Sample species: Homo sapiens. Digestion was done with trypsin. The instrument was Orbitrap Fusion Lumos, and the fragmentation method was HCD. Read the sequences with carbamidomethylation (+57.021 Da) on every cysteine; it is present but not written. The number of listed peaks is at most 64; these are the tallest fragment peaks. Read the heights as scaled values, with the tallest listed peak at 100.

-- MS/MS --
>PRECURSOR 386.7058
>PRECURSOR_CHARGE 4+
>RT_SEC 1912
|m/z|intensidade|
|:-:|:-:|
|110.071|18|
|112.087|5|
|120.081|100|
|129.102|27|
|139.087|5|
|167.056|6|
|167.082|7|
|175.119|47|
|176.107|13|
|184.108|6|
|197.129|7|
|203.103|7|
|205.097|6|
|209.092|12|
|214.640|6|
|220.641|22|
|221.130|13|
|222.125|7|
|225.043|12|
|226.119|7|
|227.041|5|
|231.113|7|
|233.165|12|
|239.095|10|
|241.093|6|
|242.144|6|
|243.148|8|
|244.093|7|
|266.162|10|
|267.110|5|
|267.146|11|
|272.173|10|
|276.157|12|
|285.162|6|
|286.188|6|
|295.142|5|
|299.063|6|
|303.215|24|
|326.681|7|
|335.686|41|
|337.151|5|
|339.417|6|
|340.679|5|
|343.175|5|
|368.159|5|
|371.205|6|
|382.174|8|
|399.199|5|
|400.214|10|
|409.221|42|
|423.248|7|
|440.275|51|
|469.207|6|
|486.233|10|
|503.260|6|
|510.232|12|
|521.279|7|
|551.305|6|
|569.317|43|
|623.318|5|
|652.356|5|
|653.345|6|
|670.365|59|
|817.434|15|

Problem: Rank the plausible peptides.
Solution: NKQDQLFTEHKR [0.99]

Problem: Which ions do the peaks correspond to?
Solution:
175.119: y(1)
303.215: y(2)
440.275: y(3)
220.641: y(3)++
569.317: y(4)
285.162: y(4)++
670.365: y(5)
335.686: y(5)++
817.434: y(6)
409.221: y(6)++
243.148: b(2)
371.205: b(3)
486.233: b(4)
286.188: y(2)-NH3
423.248: y(3)-NH3
551.305: y(4)-H2O
276.157: y(4)-H2O++
652.356: y(5)-H2O
653.345: y(5)-NH3
326.681: y(5)-H2O++
400.214: y(6)-H2O++
521.279: y(8)-NH3++
226.119: b(2)-NH3
469.207: b(4)-NH3
244.093: QD internal
266.162: HK internal
267.110: EH internal
368.159: TEH internal
110.071: imm(H)
112.087: imm(R-NH3)
120.081: imm(F)

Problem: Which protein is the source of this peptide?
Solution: GATOR2 complex protein WDR24 (WDR24, Q96S15), residues 110 to 121.

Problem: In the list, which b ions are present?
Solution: b2, b3 and b4.